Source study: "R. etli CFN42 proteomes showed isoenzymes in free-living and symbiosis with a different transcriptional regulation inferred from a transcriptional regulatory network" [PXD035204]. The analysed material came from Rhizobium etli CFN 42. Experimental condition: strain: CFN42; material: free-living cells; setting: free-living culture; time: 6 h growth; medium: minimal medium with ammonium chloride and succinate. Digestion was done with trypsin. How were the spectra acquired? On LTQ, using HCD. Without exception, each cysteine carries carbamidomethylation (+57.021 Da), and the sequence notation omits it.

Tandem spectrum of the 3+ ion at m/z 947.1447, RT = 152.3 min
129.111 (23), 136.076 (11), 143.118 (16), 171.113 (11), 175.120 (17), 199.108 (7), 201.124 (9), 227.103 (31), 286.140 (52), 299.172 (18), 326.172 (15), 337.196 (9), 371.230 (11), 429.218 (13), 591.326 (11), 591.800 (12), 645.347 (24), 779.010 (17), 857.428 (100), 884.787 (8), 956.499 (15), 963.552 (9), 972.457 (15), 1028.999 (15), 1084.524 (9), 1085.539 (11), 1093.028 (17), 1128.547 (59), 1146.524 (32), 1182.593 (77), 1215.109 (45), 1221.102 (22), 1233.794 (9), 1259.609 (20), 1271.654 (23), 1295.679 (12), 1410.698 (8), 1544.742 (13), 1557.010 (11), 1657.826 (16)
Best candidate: GIDIPAVSHVYNYDLPEVPDAYVHR
Posterior probability: 99%
Also possible: none
Chemical formula: C130H191N33O39
Theoretical neutral mass: 2838.3977 Da
Error: +5.1 ppm
Bonds covered: 11 of 24
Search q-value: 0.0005
From protein: ATP-dependent RNA helicase protein (rhlE2, Q2K5G8)
Location: 330-354
Organism: Rhizobium etli
Annotation:
129.111 23 ?
136.076 11 Imm-Y
143.118 16 a2
171.113 11 b2
175.120 17 y1
199.108 7 internal-PE-CO
201.124 9 ?
227.103 31 internal-PE
286.140 52 b3
299.172 18 ?
326.172 15 internal-DIP
337.196 9 ?
371.230 11 ?
429.218 13 y7^2+
591.326 11 internal-PAVSHV
591.800 12 y10^2+
645.347 24 y5
779.010 17 ?
857.428 100 y7
884.787 8 ?
956.499 15 y8
963.552 9 ?
972.457 15 ?
1028.999 15 ?
1084.524 9 ?
1085.539 11 y9
1093.028 17 ?
1128.547 59 y19-NH3^2+
1146.524 32 ?
1182.593 77 y10
1215.109 45 ?
1221.102 22 y21^2+
1233.794 9 ?
1259.609 20 ?
1271.654 23 ?
1295.679 12 y11
1410.698 8 y12
1544.742 13 b14
1557.010 11 ?
1657.826 16 b15